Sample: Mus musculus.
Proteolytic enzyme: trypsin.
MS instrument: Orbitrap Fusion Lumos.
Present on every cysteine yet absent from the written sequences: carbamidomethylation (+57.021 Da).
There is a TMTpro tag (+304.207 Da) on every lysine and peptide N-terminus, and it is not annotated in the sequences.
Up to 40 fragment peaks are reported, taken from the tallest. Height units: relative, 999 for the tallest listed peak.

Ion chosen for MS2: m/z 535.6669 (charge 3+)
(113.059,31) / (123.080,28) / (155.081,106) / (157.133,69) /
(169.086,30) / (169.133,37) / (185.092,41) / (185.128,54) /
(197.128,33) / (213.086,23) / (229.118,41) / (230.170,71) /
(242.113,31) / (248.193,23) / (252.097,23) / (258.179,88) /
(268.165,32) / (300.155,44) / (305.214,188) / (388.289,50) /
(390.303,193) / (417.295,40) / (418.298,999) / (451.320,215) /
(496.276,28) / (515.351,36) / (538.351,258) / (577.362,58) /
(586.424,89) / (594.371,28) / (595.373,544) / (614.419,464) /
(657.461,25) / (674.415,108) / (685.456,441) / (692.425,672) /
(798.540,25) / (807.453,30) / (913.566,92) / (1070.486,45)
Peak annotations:
ion	m/z
y1	451.32
y2	538.35
y3	595.37
y4	692.43
y5	807.45
b1	418.30
b2	515.35
b3	614.42
b4	685.46
b5	798.54
b6	913.57
y3-18	577.36
y4-18	674.42
a1	390.30
a3	586.42
a4	657.46
internal PG	155.08
internal AL-28	157.13
internal PV-28	169.13
internal DP-28	185.09
internal AL	185.13
internal PV	197.13
internal DP	213.09
internal LD	229.12
internal PGS	242.11
internal PVA	268.17
internal ALD	300.16
internal PVALD	496.28
whole tag	305.21
First choice: LPVALDPGSK (99%)
Mods: only the fixed ones | Molecular formula: C61[13C]14H127N13[15N]4O20 | Calculated mass: 1603.9794 Da | Cleavages seen: 9 of 9 | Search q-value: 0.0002 | Taxon: Mus musculus | Neutral mass: 1603.979 Da